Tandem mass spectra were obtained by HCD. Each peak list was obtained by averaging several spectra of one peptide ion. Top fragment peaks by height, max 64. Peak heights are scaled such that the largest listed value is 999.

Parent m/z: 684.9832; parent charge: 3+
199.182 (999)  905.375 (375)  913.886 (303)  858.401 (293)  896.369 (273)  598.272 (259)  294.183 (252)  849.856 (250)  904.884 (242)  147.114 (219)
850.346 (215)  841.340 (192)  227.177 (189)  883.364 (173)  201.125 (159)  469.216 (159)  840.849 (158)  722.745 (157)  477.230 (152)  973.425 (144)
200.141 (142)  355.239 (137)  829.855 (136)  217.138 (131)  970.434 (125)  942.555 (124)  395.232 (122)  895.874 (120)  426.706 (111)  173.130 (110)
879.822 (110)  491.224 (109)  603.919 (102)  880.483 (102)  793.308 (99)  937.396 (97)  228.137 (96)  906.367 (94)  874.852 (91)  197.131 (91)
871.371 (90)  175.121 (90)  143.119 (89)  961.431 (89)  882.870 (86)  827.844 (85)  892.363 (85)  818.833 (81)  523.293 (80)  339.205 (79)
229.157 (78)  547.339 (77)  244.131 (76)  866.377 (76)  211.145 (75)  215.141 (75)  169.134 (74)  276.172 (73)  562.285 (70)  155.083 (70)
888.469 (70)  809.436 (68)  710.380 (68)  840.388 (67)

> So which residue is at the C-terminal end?
Lysine, symbol K.

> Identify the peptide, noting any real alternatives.
LIQLMNETVDGDYQTFK and a potassium ion in place of a proton (+37.956 Da), position not fixed by the fragments
Probability: 99%

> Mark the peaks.
147.11: y1; 173.13: int. TV-28; 199.18: a2; 201.13: int. TV; 227.18: b2; 276.17: y2-18; 294.18: y2; 355.24: b3; 395.23: y3; 523.29: y4; 793.31: y13^2; 840.39: y7-18; 840.85: y14-18^2; 841.34: y14-18^2 13C; 849.86: y14^2; 850.35: y14^2 13C; 858.40: y7; 904.88: y15-18^2; 905.38: y15-17^2; 913.89: y15^2; 961.43: y16-18^2; 970.43: y16^2; 973.43: y8